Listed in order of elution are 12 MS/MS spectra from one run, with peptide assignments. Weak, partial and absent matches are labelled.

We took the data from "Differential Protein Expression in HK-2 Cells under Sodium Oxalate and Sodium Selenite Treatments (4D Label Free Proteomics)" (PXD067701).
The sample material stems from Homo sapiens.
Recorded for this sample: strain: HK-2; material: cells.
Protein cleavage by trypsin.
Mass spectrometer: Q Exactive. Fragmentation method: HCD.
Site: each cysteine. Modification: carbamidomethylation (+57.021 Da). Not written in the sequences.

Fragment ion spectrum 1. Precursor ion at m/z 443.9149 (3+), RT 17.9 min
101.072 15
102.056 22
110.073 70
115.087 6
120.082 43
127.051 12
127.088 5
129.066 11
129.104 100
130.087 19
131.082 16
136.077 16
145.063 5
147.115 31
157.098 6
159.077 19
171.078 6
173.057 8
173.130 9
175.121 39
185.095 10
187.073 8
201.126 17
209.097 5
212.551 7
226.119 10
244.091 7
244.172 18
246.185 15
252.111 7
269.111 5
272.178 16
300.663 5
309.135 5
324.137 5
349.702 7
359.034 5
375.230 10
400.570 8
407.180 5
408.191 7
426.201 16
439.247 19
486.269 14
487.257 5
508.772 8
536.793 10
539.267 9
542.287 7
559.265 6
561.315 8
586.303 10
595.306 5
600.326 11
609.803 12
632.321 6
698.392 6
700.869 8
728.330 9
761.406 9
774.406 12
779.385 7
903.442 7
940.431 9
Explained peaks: 175.121 (y1 +R); 698.392 (y6); 349.702 (y6++); 486.269 (y9++ +TTA); 536.793 (y10++ +T); 159.077 (b2 +SA); 632.321 (b7); 131.082 (a2); 110.073 (Imm-H)
Sequence: SAVTTTAHLATTR
Probability: 0.55
Close rivals: nothing close

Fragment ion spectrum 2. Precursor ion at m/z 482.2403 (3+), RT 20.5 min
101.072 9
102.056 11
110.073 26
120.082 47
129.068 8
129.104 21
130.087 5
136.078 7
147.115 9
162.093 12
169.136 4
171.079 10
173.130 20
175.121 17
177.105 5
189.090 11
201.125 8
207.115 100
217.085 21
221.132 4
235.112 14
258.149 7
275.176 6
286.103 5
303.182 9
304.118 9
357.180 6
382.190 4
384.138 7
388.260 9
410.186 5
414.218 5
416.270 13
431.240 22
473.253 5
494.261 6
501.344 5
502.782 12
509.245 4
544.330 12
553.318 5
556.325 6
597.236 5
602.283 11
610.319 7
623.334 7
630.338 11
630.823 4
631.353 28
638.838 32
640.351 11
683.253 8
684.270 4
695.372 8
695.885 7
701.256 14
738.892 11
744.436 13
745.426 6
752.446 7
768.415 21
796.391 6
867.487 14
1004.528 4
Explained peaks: 175.121 (y1 +R); 303.182 (y2 +Q); 431.240 (y3 +Q); 544.330 (y4 +L); 631.353 (y5 +S); 744.436 (y6 +I); 384.138 (b3 +DMH); 701.256 (b6 +STE); 414.218 (y3-NH3); 683.253 (b6-H2O); 101.072 (Imm-Q); 102.056 (Imm-E); 110.073 (Imm-H)
Sequence: DMHSTEISLQQR
Probability: 0.99
Close rivals: nothing close
Intensity explained: 24%

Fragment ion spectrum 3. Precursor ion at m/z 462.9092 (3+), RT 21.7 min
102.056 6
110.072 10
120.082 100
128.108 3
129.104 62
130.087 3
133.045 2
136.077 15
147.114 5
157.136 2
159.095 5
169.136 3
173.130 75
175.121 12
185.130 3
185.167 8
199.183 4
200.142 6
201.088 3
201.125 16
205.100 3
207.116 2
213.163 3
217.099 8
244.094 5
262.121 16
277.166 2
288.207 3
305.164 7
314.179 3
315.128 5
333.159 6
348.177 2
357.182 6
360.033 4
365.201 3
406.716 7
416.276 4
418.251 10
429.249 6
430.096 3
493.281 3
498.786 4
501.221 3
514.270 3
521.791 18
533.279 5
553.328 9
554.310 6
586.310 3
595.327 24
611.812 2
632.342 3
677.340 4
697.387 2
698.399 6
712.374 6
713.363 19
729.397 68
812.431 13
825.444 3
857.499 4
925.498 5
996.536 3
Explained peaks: 175.121 (y1 +R); 288.207 (y2 +I); 553.328 (y4 +HQ); 277.166 (y4++); 713.363 (y5 +C); 357.182 (y5++); 812.431 (y6 +V); 406.716 (y6++); 925.498 (y7 +L); 996.536 (y8 +A); 498.786 (y8++); 262.121 (b2 +FN); 611.812 (y10-NH3++); 102.056 (Imm-E); 110.072 (Imm-H); 120.082 (Imm-F); 133.045 (Imm-C(cam))
Sequence: FNEALVCHQIR
Probability: 0.99
Close rivals: nothing close
Intensity explained: 33%

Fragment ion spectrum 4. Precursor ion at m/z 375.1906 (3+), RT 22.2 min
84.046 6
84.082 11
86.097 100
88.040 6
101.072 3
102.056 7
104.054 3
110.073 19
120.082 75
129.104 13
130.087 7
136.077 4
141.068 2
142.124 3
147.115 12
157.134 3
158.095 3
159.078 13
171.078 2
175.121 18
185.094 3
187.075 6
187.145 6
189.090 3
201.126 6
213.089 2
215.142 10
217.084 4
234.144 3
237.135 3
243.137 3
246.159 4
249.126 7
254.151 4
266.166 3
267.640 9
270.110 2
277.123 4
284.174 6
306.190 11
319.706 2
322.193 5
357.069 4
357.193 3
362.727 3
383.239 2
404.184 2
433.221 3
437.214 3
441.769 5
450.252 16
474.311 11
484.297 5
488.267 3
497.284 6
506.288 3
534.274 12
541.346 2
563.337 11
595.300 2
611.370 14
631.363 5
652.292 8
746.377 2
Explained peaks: 147.115 (y1 +K); 284.174 (y2 +H); 383.239 (y3 +V); 484.297 (y4 +T); 631.363 (y5 +F); 746.377 (y6 +D); 277.123 (b2 +FE); 129.104 (y1-H2O); 130.087 (y1-NH3); 266.166 (y2-H2O); 249.126 (a2); 84.046 (Imm-E-H2O); 84.082 (Imm-K-NH3); 88.040 (Imm-D); 102.056 (Imm-E); 110.073 (Imm-H); 120.082 (Imm-F)
Sequence: FETDFTVHK
Probability: 0.98
Close rivals: nothing close
Intensity explained: 35%

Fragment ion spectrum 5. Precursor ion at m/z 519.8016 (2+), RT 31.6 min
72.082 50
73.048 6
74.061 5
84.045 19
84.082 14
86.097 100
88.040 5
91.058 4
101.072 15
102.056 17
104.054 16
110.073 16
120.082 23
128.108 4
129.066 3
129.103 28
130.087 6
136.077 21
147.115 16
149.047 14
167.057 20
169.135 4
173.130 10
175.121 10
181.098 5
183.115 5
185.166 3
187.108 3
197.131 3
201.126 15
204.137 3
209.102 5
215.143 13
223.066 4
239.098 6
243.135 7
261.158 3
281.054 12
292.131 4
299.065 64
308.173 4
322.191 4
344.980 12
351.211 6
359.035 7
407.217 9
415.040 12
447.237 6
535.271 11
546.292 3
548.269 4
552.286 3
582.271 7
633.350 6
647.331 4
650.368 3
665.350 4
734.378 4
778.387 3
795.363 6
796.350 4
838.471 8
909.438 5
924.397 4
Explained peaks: -
Sequence: unknown

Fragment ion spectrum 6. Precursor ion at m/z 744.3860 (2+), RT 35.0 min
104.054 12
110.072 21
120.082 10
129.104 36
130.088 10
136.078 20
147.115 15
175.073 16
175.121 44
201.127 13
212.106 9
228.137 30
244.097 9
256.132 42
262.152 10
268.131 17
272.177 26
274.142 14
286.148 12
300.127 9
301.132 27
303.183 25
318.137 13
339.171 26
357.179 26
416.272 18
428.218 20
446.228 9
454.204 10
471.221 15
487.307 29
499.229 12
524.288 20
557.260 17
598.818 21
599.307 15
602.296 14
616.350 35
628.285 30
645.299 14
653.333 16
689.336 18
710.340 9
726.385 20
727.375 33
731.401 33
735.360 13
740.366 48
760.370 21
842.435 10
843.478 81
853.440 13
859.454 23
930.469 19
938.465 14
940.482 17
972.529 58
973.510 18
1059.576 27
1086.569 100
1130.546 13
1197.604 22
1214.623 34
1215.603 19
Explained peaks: 175.121 (y1 +R); 303.183 (y2 +Q); 416.272 (y3 +L); 487.307 (y4 +A); 616.350 (y5 +E); 843.478 (y7 +VQ); 972.529 (y8 +E); 1086.569 (y9 +N); 1214.623 (y10 +Q); 175.073 (b2 +SS); 274.142 (b3 +V); 645.299 (b6 +QNE); 286.148 (y2-NH3); 726.385 (y6-H2O); 727.375 (y6-NH3); 1197.604 (y10-NH3); 598.818 (y10-H2O++); 599.307 (y10-NH3++); 256.132 (b3-H2O); 499.229 (b5-NH3); 228.137 (internal-VQ); 244.097 (internal-NE); 339.171 (internal-EVQ-H2O); 357.179 (internal-EVQ); 428.218 (internal-VQEA)
Sequence: SSVQNEVQEALQR
Probability: 0.99
Close rivals: nothing close
Intensity explained: 52%

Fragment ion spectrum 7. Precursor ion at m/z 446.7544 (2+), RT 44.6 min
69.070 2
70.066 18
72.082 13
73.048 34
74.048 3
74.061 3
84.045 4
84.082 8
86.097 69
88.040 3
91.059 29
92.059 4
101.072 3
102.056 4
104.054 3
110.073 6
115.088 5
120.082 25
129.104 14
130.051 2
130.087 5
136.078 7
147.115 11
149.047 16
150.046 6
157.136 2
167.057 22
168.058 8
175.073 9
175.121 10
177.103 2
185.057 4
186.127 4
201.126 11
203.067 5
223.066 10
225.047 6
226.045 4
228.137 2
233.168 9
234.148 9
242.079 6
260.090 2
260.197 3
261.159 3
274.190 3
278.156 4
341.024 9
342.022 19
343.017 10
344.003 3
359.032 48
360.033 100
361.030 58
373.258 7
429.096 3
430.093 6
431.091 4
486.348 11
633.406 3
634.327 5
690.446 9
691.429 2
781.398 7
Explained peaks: 175.121 (y1 +R); 274.190 (y2 +V); 373.258 (y3 +V); 486.348 (y4 +L); 633.406 (y5 +F); 690.446 (y6 +G); 203.067 (b2 +DS); 260.090 (b3 +G); 185.057 (b2-H2O); 242.079 (b3-H2O); 88.040 (a1); 175.073 (a2); 72.082 (Imm-V); 86.097 (Imm-L/I); 120.082 (Imm-F)
Sequence: DSGFLVVR
Probability: 0.85
Close rivals: nothing close
Intensity explained: 24%

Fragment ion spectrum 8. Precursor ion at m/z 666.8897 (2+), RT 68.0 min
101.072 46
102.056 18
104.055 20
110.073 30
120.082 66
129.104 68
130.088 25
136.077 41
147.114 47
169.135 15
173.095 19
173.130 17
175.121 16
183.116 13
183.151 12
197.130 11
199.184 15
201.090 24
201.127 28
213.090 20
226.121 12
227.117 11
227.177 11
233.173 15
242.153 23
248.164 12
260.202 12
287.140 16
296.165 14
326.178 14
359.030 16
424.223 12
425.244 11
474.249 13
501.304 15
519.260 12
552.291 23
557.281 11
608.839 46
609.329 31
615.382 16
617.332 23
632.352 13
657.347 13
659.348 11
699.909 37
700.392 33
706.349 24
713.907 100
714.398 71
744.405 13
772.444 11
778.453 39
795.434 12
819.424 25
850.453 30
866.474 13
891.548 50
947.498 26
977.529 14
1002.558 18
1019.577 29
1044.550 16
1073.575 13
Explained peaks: 147.114 (y1 +K); 260.202 (y2 +I); 615.382 (y5 +NQI); 778.453 (y6 +Y); 891.548 (y7 +L); 201.090 (b2 +EA); 1073.575 (b9); 129.104 (y1-H2O); 130.088 (y1-NH3); 1002.558 (y8-NH3); 296.165 (b3-H2O); 424.223 (b4-H2O); 102.056 (a1); 173.095 (a2); 519.260 (internal-QLYN); 101.072 (Imm-Q); 136.077 (Imm-Y)
Sequence: EALQLYNQIIK
Probability: 0.99
Close rivals: nothing close
Intensity explained: 31%

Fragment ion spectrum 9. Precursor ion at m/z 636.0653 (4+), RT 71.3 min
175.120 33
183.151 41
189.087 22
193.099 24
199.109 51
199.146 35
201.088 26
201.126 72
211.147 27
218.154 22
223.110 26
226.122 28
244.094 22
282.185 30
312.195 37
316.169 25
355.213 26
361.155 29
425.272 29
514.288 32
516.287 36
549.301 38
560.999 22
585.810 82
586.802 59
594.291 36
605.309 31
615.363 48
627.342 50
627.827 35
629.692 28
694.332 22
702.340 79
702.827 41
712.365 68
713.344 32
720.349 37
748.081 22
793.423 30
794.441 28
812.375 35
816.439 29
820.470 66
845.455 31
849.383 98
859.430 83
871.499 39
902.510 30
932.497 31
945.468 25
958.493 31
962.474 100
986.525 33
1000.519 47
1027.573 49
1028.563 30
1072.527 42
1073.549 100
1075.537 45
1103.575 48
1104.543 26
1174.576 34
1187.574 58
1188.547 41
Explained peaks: 218.154 (y2 +AK); 355.213 (y3 +H); 549.301 (y5 +GH); 712.365 (y6 +Y); 859.430 (y7 +F); 958.493 (y8 +V); 1187.574 (y10 +NN[Deamidated]); 594.291 (y10++); 812.375 (y14++); 199.146 (b2 +VV); 201.126 (y2-NH3); 282.185 (b3-H2O); 615.363 (b6-H2O)
Sequence: VVTVFSVADGYSENN[Deamidated]VFYGHHAK
Probability: 0.55
Close rivals: VVTVFSVADGYSEN[Deamidated]NVFYGHHAK - 0.30
The fragments leave the site open.

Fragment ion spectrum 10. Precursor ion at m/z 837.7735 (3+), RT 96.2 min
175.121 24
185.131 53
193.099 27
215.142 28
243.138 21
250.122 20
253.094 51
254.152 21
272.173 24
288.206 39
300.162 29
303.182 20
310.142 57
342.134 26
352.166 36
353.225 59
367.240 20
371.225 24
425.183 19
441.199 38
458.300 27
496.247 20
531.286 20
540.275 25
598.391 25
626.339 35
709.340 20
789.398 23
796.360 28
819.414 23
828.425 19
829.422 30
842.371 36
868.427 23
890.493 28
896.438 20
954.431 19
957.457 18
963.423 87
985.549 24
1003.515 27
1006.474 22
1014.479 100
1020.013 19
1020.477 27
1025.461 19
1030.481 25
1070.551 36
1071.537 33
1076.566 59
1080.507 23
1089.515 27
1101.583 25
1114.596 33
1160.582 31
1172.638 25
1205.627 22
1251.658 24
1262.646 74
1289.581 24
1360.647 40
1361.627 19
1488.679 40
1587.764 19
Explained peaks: 1089.515 (y10); 1289.581 (y12 +EA); 1360.647 (y13 +A); 1488.679 (y14 +Q); 1587.764 (y15 +V); 1014.479 (y19++); 185.131 (b2 +AL); 371.225 (b4 +VS); 957.457 (y8-H2O); 1205.627 (b12-NH3)
Sequence: ALVSIPEDVVQAEAGGMHTVCLSK
Probability: 0.90
Close rivals: nothing close
Intensity explained: 19%

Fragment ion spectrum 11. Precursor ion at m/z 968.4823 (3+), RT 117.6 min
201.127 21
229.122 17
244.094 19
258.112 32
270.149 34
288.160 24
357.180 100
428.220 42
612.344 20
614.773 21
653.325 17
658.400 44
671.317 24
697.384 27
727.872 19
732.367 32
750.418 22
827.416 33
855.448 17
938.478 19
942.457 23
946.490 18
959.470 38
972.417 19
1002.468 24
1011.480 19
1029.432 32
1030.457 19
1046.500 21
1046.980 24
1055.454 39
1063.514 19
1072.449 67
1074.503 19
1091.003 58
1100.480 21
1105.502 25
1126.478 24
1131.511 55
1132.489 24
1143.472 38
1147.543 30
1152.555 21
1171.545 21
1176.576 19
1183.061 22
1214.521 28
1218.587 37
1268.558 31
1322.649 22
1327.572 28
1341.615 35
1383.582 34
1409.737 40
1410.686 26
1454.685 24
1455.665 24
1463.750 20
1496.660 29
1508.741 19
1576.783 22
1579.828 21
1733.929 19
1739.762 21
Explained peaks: 653.325 (y4); 1072.449 (y8); 1143.472 (y9 +A); 1214.521 (y10 +A); 1327.572 (y11 +L); 827.416 (y14++ +NVL); 288.160 (b3 +STV); 1463.750 (b13); 732.367 (b13++); 1576.783 (b14 +L); 270.149 (b3-H2O)
Sequence: STVLSLDWHPNNVLLAAGSCDFK[Carbamyl]CR
Probability: 0.40
Close rivals: nothing close

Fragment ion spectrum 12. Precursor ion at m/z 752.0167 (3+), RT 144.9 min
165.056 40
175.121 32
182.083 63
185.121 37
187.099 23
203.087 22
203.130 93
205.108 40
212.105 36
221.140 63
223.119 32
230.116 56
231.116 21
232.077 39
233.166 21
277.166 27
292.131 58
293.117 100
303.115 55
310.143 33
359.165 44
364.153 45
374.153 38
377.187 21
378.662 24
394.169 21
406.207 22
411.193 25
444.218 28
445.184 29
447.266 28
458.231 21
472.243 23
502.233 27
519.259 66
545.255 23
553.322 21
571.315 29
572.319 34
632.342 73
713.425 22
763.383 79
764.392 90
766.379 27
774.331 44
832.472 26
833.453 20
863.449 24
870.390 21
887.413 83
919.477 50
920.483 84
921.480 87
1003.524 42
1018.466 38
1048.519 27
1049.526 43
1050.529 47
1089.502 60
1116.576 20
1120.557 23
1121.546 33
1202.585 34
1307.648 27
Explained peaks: 182.083 (y1 +Y); 310.143 (y2 +Q); 411.193 (y3 +T); 232.077 (b2 +AC); 303.115 (b3 +A); 374.153 (b4 +A); 445.184 (b5 +A); 774.331 (b9); 887.413 (b10 +L); 1018.466 (b11 +M); 1089.502 (b12 +A); 1202.585 (b13 +L); 292.131 (y2-H2O); 293.117 (y2-NH3); 394.169 (y3-NH3); 870.390 (b10-NH3); 364.153 (internal-YEA); 377.187 (internal-FTQ)
Sequence: ACAAAGQSGLMALYEAMFTQY
Probability: 0.99
Close rivals: nothing close
Intensity explained: 31%